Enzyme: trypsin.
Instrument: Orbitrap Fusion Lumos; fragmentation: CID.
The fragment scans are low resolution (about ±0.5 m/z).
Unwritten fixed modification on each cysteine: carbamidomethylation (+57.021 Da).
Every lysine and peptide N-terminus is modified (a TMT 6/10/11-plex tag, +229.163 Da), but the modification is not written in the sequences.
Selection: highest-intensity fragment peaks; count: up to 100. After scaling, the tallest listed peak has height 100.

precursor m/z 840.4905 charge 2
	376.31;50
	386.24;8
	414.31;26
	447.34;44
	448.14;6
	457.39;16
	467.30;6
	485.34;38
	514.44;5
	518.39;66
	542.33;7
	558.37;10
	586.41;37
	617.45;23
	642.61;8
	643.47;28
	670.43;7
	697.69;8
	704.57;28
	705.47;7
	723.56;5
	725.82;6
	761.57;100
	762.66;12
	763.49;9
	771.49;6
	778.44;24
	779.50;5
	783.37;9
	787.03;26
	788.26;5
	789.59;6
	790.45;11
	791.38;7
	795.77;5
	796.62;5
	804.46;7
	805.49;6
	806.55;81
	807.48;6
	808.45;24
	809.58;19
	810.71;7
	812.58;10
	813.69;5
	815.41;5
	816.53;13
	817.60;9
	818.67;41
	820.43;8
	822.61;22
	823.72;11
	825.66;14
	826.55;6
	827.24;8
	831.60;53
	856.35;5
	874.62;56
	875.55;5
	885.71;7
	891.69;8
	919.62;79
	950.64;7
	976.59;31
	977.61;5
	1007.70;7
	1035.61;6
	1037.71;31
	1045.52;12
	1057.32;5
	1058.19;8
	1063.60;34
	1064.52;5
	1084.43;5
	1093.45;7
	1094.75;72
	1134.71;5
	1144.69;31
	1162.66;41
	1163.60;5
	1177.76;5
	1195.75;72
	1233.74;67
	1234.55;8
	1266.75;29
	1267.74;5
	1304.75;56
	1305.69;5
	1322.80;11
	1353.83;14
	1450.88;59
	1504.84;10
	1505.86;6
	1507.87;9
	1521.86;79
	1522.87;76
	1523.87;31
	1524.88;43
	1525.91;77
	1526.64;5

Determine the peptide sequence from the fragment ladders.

Given a precursor m/z of 840.4905 and a charge of 2+, the neutral mass equals 1678.966 Da.

We read the y series from the C-terminus, starting from water plus a proton (19.018):
y1 376.31: +357.29 = K(+229.16)
y2 447.34: +71.03 = A
y3 518.39: +71.05 = A
y4 617.45: +99.06 = V
y5 704.57: +87.12 = S
y6 761.57: +57.00 = G
y7 874.62: +113.05 = L/I
y8 1037.71: +163.09 = Y
y9 1094.75: +57.04 = G
y10 1195.75: +101.00 = T
y11 1266.75: +71.00 = A
y12 1353.83: +87.08 = S
The gap from the last y ion to the whole peptide (MH+) is 326.14, which corresponds to P with the terminal +229.16

With a proton (1.007) as the starting point, the b ladder from the N-terminus reads:
b2 414.31: +413.30 = maybe A + L/I, or P + S, after taking off the terminal +229.16; order not shown
b3 485.34: +71.03 = A
b4 586.41: +101.07 = T
b5 643.47: +57.06 = G
b6 806.55: +163.08 = Y
b7 919.62: +113.07 = L/I
b8 976.59: +56.97 = G
b9 1063.60: +87.01 = S
b10 1162.66: +99.06 = V
b11 1233.74: +71.08 = A
b12 1304.75: +71.01 = A
Whole peptide (MH+, less water) minus the last b ion: 357.21 = K(+229.16)

With a calculated mass of 1678.966 Da, PSATGYLGSVAAK is the matched peptide. The mass differences alone cannot distinguish L from I.

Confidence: 99%
Peaks accounted for: 376.31 is y1; 447.34 is y2; 518.39 is y3; 617.45 is y4; 704.57 is y5; 761.57 is y6; 874.62 is y7; 1037.71 is y8; 1094.75 is y9; 1195.75 is y10; 1266.75 is y11; 1353.83 is y12; 414.31 is b2; 485.34 is b3; 586.41 is b4; 643.47 is b5; 806.55 is b6; 919.62 is b7; 976.59 is b8; 1063.60 is b9; 1162.66 is b10; 1233.74 is b11; 1304.75 is b12; 1177.76 is y10-H2O; 467.30 is b3-H2O; 1045.52 is b9-H2O; 1144.69 is b10-H2O; 386.24 is a2; 457.39 is a3; 558.37 is a4; 778.44 is a6; 1035.61 is a9; 1134.71 is a10; 831.60 is precursor-H2O^2; 448.14 is y2 iso1; 705.47 is y5 iso1; 762.66 is y6 iso1; 807.48 is b6 iso1; 875.55 is y7 iso1; 977.61 is b8 iso1; 1064.52 is b9 iso1; 1163.60 is b10 iso1; 1234.55 is b11 iso1; 1267.74 is y11 iso1; 1305.69 is b12 iso1